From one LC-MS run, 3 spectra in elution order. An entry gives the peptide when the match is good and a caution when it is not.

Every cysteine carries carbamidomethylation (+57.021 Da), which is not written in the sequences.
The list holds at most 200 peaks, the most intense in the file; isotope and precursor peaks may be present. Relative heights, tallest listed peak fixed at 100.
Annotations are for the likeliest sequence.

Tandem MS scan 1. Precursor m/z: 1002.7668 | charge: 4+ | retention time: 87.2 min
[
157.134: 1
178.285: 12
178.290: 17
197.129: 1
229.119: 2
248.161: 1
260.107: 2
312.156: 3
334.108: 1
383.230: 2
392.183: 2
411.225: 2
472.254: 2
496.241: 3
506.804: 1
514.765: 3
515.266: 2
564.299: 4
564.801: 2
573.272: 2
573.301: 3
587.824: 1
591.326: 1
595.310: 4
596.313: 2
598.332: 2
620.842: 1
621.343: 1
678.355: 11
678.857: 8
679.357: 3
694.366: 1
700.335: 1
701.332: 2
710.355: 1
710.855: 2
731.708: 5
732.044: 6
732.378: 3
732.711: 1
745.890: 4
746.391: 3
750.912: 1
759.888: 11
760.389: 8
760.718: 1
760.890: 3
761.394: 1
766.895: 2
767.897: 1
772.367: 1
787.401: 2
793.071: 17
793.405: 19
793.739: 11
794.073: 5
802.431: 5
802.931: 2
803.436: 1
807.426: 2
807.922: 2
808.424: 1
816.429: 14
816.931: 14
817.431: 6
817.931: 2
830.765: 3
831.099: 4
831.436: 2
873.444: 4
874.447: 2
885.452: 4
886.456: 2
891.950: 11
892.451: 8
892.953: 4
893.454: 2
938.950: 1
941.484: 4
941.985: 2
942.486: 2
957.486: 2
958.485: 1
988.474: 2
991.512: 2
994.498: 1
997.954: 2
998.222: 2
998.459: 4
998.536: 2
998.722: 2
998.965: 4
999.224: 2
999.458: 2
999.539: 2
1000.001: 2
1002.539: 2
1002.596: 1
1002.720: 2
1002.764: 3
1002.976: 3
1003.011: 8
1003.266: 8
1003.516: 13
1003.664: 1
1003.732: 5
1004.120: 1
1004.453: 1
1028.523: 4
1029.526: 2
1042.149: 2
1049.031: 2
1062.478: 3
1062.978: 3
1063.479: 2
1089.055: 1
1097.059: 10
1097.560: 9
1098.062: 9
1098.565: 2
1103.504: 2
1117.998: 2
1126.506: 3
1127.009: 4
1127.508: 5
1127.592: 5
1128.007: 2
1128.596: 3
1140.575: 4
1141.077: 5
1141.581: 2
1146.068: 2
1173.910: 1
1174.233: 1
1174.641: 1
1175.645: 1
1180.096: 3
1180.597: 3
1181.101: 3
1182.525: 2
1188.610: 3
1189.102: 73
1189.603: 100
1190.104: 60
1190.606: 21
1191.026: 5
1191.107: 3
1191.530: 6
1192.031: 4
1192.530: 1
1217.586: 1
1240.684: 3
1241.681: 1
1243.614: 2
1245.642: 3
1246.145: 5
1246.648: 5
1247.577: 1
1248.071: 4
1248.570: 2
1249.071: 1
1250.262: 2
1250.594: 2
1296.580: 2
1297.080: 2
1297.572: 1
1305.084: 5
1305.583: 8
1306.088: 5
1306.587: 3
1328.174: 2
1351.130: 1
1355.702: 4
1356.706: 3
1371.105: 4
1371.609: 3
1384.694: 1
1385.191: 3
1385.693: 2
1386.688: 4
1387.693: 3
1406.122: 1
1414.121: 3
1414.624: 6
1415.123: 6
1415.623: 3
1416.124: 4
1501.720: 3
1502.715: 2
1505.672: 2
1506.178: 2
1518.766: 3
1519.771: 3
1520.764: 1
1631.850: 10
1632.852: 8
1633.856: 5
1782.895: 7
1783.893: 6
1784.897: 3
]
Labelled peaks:
y23²⁺ isotope: 1189.603
y23²⁺: 1189.102
y23²⁺ 2nd isotope: 1190.104
y23²⁺ 3rd isotope: 1190.606
y23³⁺ isotope: 793.405
y23³⁺: 793.071
y7: 816.429
precursor⁴⁺ 3rd isotope: 1003.516
b13²⁺: 678.355
y17²⁺: 891.950
y23³⁺ 2nd isotope: 793.739
b14²⁺: 759.888
b15: 1631.850
y21²⁺: 1097.059
y21²⁺ isotope: 1097.560
y21²⁺ 2nd isotope: 1098.062
precursor⁴⁺ 2nd isotope: 1003.266
b14²⁺ isotope: 760.389
y17²⁺ isotope: 892.451
precursor⁴⁺ isotope: 1003.011
b13²⁺ isotope: 678.857
b15 isotope: 1632.852
y17: 1782.895
y7 isotope: 817.431
y17 isotope: 1783.893
y21³⁺ isotope: 732.044
y23³⁺ 3rd isotope: 794.073
y24²⁺ isotope: 1246.145
b11: 1127.592
y21³⁺: 731.708
b15 2nd isotope: 1633.856
y22²⁺ isotope: 1141.077
y24²⁺ 2nd isotope: 1246.648
y18²⁺: 941.484
b13: 1355.702
PSPVDV internal: 595.310
y24³⁺ isotope: 831.099
y17²⁺ 2nd isotope: 892.953
b11²⁺: 564.299
y22²⁺: 1140.575
y13: 1386.688
y8: 873.444
b10: 1028.523
y14: 1501.720
y24³⁺: 830.765
b14 isotope: 1519.771
b13 isotope: 1356.706
b14²⁺ 2nd isotope: 760.890
y26²⁺ isotope: 1385.191
y21³⁺ 2nd isotope: 732.378
y24²⁺: 1245.642
b14: 1518.766
b13²⁺ 2nd isotope: 679.357
y23-H2O²⁺ isotope: 1180.597
precursor⁴⁺: 1002.764
b11 isotope: 1128.596
b23-H2O²⁺: 1188.610
y13 isotope: 1387.693
y5: 573.301
b12: 1240.684
PSPVD internal: 496.241
y17 2nd isotope: 1784.897
y23-H2O²⁺: 1180.096
y23-H2O²⁺ 2nd isotope: 1181.101
PVD internal: 312.156
b10²⁺: 514.765
PVDV internal: 411.225
b6: 598.332
b10 isotope: 1029.526
y24³⁺ 2nd isotope: 831.436
b15-H2O²⁺ isotope: 807.922
y18²⁺ 2nd isotope: 942.486
b15-H2O²⁺: 807.426
b9: 957.486
PSPVDV internal isotope: 596.313
y9: 988.474
y18²⁺ isotope: 941.985
LD internal: 229.119
b11²⁺ isotope: 564.801
y4: 472.254
y21²⁺ 3rd isotope: 1098.565
y26²⁺ 2nd isotope: 1385.693
y22²⁺ 2nd isotope: 1141.581
y14 isotope: 1502.715
y8 isotope: 874.447
y17²⁺ 3rd isotope: 893.454
y10: 1103.504
b10²⁺ isotope: 515.266
IDY internal: 392.183
y26²⁺: 1384.694
b14 2nd isotope: 1520.764
b12 isotope: 1241.681
b15-H2O²⁺ 2nd isotope: 808.424
b12²⁺: 620.842
b12²⁺ isotope: 621.343
b9 isotope: 958.485
b14²⁺ 3rd isotope: 761.394
y21³⁺ 3rd isotope: 732.711
PV internal: 197.129
Peptide candidates:
  NKGVQAMLDAVIDYLPSPVDVPAIN(deam)GILDDGKDTPAER [high]
Theoretical neutral mass: 4007.0198 Da
Protein: Elongation factor G (fusA, P0A6N0)
Taxon: Escherichia coli

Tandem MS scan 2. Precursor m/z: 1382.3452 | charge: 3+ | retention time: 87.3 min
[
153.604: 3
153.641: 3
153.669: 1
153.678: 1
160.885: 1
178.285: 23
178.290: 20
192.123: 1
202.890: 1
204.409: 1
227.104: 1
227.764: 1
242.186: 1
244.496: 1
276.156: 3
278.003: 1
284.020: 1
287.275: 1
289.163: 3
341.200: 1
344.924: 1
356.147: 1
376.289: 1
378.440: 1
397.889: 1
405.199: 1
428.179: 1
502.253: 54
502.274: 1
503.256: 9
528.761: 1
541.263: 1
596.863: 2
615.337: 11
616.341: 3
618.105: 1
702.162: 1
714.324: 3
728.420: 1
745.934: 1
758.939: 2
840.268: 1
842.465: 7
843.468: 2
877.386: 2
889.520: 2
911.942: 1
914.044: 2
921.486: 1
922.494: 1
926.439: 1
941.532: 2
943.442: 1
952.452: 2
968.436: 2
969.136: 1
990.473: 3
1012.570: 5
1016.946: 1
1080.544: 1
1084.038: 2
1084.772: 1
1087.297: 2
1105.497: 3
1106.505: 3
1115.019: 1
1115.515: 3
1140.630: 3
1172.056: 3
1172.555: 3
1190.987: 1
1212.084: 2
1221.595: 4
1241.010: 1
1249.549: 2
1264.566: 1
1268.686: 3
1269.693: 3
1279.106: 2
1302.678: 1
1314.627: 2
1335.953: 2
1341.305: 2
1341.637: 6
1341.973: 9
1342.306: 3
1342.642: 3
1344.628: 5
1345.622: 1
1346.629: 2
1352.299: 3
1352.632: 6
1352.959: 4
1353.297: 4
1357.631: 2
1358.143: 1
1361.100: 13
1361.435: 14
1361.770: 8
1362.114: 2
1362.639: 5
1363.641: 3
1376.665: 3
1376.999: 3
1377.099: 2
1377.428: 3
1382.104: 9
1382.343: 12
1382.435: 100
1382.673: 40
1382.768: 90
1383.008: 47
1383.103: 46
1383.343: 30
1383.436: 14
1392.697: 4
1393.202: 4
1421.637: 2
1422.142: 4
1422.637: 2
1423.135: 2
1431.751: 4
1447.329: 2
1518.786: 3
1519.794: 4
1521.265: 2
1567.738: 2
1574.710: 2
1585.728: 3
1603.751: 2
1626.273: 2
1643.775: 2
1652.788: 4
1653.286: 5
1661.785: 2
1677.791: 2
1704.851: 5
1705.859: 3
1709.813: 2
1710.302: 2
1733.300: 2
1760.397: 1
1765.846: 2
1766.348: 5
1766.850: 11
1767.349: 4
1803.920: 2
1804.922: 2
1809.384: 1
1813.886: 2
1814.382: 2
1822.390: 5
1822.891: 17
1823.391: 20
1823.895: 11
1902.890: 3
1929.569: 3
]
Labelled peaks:
y4: 502.253
precursor³⁺ 2nd isotope: 1383.008
precursor³⁺ isotope: 1382.673
precursor³⁺ 3rd isotope: 1383.343
b32²⁺ 2nd isotope: 1823.391
b32²⁺ isotope: 1822.891
precursor³⁺: 1382.343
b32²⁺ 3rd isotope: 1823.895
b31²⁺ 2nd isotope: 1766.850
y5: 615.337
y4 isotope: 503.256
y7: 842.465
b12: 1362.639
b31²⁺ isotope: 1766.348
y15: 1704.851
y9: 1012.570
b32²⁺: 1822.390
b12-H2O: 1344.628
b31²⁺ 3rd isotope: 1767.349
y13 isotope: 1519.794
y12: 1431.751
precursor-NH3³⁺: 1376.665
y11: 1268.686
y13: 1518.786
b6: 714.324
b9: 1105.497
y10: 1140.630
precursor-NH3³⁺ isotope: 1376.999
y15 isotope: 1705.859
b12 isotope: 1363.641
b9 isotope: 1106.505
y5 isotope: 616.341
y11 isotope: 1269.693
y2: 276.156
b8: 990.473
b17: 1902.890
b19²⁺ isotope: 1115.515
y7 isotope: 843.468
y16: 1803.920
b31²⁺: 1765.846
b21-H2O²⁺: 1212.084
y16 isotope: 1804.922
b32-NH3²⁺: 1813.886
b11: 1249.549
b14: 1574.710
b29-NH3²⁺: 1643.775
b24²⁺: 1357.631
b32-NH3²⁺ isotope: 1814.382
y8: 941.532
b7: 877.386
b19²⁺: 1115.019
PDSQ internal: 428.179
b24²⁺ isotope: 1358.143
PDSQI internal: 541.263
y6: 728.420
y3: 405.199
PEE internal: 356.147
b12-H2O isotope: 1345.622
PE internal: 227.104
b17-NH3²⁺: 943.442
Peptide candidates:
  AHW(diox)STVYLDGSLPDSQIYYLVDASYQQAVNLLPEEK [medium]

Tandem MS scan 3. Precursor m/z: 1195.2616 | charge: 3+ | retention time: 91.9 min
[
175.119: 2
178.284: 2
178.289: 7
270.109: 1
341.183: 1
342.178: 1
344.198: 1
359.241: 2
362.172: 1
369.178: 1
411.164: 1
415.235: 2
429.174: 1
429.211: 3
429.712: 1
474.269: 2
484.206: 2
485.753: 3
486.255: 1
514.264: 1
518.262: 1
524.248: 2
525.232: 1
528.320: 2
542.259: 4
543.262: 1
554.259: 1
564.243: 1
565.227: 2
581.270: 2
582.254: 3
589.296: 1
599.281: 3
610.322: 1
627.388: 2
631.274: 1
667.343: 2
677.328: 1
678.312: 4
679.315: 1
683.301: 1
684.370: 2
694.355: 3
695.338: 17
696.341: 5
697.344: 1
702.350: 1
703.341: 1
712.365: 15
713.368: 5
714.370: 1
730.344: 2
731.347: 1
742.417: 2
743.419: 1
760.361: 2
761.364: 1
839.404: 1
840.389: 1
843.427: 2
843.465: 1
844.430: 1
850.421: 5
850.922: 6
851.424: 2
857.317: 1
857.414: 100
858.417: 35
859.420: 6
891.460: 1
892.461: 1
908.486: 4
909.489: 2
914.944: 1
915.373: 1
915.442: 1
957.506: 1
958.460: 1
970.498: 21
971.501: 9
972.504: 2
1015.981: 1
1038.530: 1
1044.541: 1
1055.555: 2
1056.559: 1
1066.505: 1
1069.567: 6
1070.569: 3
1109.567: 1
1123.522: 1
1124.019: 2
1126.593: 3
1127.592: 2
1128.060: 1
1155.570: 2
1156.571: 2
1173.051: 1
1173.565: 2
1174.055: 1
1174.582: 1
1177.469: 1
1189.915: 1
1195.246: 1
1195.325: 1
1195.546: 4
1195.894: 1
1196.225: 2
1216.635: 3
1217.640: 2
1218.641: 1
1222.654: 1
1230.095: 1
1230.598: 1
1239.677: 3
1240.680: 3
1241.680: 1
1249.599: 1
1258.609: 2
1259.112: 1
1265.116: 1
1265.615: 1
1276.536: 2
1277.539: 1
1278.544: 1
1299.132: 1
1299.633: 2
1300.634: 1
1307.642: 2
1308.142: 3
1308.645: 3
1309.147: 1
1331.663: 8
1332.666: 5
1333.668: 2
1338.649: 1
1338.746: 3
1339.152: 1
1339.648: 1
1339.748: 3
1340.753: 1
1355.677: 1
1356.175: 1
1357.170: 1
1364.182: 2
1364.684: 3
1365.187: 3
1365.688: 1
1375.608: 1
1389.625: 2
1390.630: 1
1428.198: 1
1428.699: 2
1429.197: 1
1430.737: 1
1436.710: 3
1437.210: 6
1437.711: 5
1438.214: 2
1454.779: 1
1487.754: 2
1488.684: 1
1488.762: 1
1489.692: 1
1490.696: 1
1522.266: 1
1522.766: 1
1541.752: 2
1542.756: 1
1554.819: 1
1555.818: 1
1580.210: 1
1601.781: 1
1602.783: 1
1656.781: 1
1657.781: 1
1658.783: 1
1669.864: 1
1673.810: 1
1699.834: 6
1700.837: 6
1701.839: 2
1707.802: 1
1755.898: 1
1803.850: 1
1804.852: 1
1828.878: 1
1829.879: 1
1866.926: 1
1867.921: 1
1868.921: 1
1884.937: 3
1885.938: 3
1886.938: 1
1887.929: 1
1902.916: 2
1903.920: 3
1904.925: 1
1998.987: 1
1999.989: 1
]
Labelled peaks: no ion series assigned
Peptide candidates: unknown

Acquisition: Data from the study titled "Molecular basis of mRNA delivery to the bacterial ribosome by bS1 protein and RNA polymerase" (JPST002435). Derived from Escherichia coli. Conditions of this sample: fraction: peptide SEC fraction 5. The proteins underwent trypsin digestion. Instrument and fragmentation method: Orbitrap Fusion Lumos, HCD.